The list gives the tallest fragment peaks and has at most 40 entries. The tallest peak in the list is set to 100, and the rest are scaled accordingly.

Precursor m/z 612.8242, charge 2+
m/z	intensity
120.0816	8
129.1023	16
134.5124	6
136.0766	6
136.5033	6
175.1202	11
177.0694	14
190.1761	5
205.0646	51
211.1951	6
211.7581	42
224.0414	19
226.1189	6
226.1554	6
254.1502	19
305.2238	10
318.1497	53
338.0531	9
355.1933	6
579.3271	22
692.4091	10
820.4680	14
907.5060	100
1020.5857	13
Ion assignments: y1 at 175.1202, y4 at 579.3271, y5 at 692.4091, y6 at 820.4680, y7 at 907.5060, y8 at 1020.5857, b2 at 205.0646, b3 at 318.1497, b3-CH4SO at 254.1502, a2 at 177.0694, imm. Y at 136.0766
Top hit: M[+15.9949]GLSQLYQLR
Est. probability: 99%
Not ruled out: n/a
Mods: oxidation on M1; Formula: C53H89N15O16S; Share of listed intensity explained: 68%; Bonds covered: 6 of 9; Protein: Transcription-repair-coupling factor (mfd, P37474); Protein positions: 914-923; Protein's organism: Bacillus subtilis; Observed mass: 1223.634 Da

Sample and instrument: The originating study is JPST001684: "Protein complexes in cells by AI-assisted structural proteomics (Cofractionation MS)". The sample material stems from Bacillus subtilis subsp. subtilis str. 168. Sample conditions: strain: 168. enzyme=trypsin. Source instrument: Q Exactive.